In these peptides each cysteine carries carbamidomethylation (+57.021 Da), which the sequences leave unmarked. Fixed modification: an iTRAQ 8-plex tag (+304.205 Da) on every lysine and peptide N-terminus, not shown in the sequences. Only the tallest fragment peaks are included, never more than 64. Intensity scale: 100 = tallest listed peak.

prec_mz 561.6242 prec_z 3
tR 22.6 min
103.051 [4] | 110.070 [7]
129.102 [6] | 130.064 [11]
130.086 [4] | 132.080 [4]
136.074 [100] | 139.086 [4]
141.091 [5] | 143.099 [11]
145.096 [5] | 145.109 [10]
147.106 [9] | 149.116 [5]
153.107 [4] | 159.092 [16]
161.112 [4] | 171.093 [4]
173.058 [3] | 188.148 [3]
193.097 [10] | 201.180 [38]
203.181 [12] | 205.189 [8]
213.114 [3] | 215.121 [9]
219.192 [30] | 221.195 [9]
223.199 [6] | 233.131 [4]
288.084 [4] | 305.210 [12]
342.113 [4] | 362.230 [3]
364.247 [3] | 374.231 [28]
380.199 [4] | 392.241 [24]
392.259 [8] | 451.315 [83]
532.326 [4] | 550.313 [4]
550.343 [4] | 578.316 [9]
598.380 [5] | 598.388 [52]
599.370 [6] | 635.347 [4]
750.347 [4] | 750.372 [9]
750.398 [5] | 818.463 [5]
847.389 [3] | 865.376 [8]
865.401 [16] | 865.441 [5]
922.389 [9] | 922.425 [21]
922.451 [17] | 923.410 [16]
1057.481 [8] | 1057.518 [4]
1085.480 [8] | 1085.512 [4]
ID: SWGDDGYFK
P(correct): 0.99
Formula: C64[13C]14H111N17[15N]2O22
Calculated monoisotopic mass: 1681.8561 Da
Share of listed intensity explained: 50%
Backbone bonds with an ion: 8 of 8
Residues the ladder does not order: none
Annotated peaks:
103.051 [4] "n/a" | 110.070 [7] "n/a"
129.102 [6] "n/a" | 130.064 [11] "n/a"
130.086 [4] "n/a" | 132.080 [4] "n/a"
136.074 [100] "imm Y" | 139.086 [4] "n/a"
141.091 [5] "n/a" | 143.099 [11] "n/a"
145.096 [5] "n/a" | 145.109 [10] "n/a"
147.106 [9] "n/a" | 149.116 [5] "n/a"
153.107 [4] "n/a" | 159.092 [16] "imm W"
161.112 [4] "n/a" | 171.093 [4] "n/a"
173.058 [3] "n/a" | 188.148 [3] "n/a"
193.097 [10] "n/a" | 201.180 [38] "n/a"
203.181 [12] "n/a" | 205.189 [8] "n/a"
213.114 [3] "n/a" | 215.121 [9] "n/a"
219.192 [30] "n/a" | 221.195 [9] "n/a"
223.199 [6] "n/a" | 233.131 [4] "n/a"
288.084 [4] "internal GDD" | 305.210 [12] "whole tag"
342.113 [4] "n/a" | 362.230 [3] "n/a"
364.247 [3] "a1" | 374.231 [28] "n/a"
380.199 [4] "n/a" | 392.241 [24] "b1"
392.259 [8] "n/a" | 451.315 [83] "y1"
532.326 [4] "n/a" | 550.313 [4] "n/a"
550.343 [4] "n/a" | 578.316 [9] "b2"
598.380 [5] "n/a" | 598.388 [52] "y2"
599.370 [6] "n/a" | 635.347 [4] "b3"
750.347 [4] "n/a" | 750.372 [9] "b4"
750.398 [5] "n/a" | 818.463 [5] "y4"
847.389 [3] "b5-H2O" | 865.376 [8] "n/a"
865.401 [16] "b5" | 865.441 [5] "n/a"
922.389 [9] "n/a" | 922.425 [21] "b6"
922.451 [17] "n/a" | 923.410 [16] "n/a"
1057.481 [8] "a7" | 1057.518 [4] "n/a"
1085.480 [8] "b7" | 1085.512 [4] "n/a"

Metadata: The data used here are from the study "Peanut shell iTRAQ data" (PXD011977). Derived from Arachis hypogaea. Experimental condition: run type: fraction series; material: shell; extract: high-pH reversed-phase peptide fraction; itraq channels: mixed treatment conditions. Peptides were generated by digestion with trypsin. Analysis was carried out on TripleTOF 5600.